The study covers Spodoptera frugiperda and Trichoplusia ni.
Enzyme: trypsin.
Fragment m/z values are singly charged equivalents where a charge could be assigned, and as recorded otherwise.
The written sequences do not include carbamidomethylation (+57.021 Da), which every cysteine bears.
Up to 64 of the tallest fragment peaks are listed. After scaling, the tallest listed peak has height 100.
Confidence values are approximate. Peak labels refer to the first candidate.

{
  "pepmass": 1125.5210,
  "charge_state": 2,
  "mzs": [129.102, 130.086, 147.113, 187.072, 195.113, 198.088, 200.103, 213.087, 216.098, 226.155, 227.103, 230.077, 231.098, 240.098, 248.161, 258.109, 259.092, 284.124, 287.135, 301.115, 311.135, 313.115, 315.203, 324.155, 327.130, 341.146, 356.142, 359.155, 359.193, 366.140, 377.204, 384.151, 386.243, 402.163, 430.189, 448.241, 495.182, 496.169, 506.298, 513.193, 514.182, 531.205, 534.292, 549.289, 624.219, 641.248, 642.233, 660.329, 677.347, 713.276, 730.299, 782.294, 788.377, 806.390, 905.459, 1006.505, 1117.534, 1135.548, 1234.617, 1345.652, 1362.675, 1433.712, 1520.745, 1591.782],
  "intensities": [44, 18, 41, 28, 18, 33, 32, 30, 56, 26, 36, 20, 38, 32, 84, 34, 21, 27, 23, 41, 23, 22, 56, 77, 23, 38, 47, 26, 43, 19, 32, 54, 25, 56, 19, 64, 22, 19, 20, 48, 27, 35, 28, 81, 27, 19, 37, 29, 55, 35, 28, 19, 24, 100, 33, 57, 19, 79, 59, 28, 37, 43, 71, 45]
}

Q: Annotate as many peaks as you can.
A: y1 (147.113), y2 (248.161), y3 (377.204), y4 (448.241), y5 (549.289), y6 (677.347), y7 (806.390), y8 (905.459), y9 (1006.505), y10 (1135.548), y11 (1234.617), y12 (1362.675), y13 (1433.712), y14 (1520.745), y15 (1591.782), b2 (187.072), b3 (301.115), b4 (402.163), b5 (531.205), b7 (730.299), y1-H2O (129.102), y1-NH3 (130.086), y3-H2O (359.193), y7-H2O (788.377), y10-H2O (1117.534), y12-NH3 (1345.652), b4-H2O (384.151), b5-H2O (513.193), b5-NH3 (514.182), b6-H2O (641.248), b6-NH3 (642.233), b7-NH3 (713.276), internal-NT-H2O (198.088), internal-QA (200.103), internal-TE-H2O (213.087), internal-NT (216.098), internal-DN (230.077), internal-TE (231.098), internal-EQ-H2O (240.098), internal-EQ (258.109), internal-QAS (287.135), internal-TEQ-H2O (341.146), internal-TEQ (359.155)

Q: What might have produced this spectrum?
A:
1. ADNTEQASAQVETVEQTAETK - secure, 99%

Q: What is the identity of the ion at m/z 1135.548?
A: The peak at m/z 1135.548 is the ion y10, which here means the last 10 residues (ETVEQTAETK), charge 1+.

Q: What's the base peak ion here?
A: Ion y7 is the peak at m/z 806.390: the last 7 residues (EQTAETK), charge 1+.

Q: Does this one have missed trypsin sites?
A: No site was missed.